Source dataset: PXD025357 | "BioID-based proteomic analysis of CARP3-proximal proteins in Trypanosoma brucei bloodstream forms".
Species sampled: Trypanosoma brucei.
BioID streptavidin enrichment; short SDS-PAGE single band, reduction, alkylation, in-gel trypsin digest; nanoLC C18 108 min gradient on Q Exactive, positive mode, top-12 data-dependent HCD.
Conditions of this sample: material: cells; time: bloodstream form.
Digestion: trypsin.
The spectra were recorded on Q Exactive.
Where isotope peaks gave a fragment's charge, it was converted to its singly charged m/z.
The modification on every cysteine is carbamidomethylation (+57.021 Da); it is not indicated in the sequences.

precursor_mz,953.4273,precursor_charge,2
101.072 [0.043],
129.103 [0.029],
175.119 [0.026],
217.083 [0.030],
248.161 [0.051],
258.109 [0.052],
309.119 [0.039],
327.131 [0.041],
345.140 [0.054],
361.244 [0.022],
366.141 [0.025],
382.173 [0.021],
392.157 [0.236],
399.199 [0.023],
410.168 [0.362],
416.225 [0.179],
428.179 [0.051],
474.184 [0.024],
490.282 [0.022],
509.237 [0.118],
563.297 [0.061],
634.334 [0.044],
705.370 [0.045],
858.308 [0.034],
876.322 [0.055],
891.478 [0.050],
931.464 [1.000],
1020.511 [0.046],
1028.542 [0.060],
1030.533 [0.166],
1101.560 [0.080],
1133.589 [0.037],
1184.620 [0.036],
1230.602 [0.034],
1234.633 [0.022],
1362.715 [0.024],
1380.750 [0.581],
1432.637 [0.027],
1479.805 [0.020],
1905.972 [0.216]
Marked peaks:
175.119: y1 +R
416.225: y4 +PGS
563.297: y5 +F
634.334: y6 +A
705.370: y7 +A
931.464: y9 +PE
1030.533: y10 +V
1101.560: y11 +A
1230.602: y12 +E
217.083: b2 +SE
345.140: b3 +Q
474.184: b4 +E
876.322: b8
399.199: y4-17
327.131: b3-18
858.308: b8-18
258.109: internal EQ
101.072: immonium Q
Proposed peptide: SEQESDEAVPEAAFPGSR, probability 0.99
Monoisotopic mass: 1904.8388 Da; Share of listed intensity explained: 49%; Cleavages seen: 12 of 17; From protein: ATP-dependent DEAD/H RNA helicase, putative (Tb03.48O8.220, Q582X2); Precursor neutral mass: 1904.840 Da; Stretches of unproven order: S1-E2, S5-D6, P10-E11, P15-S17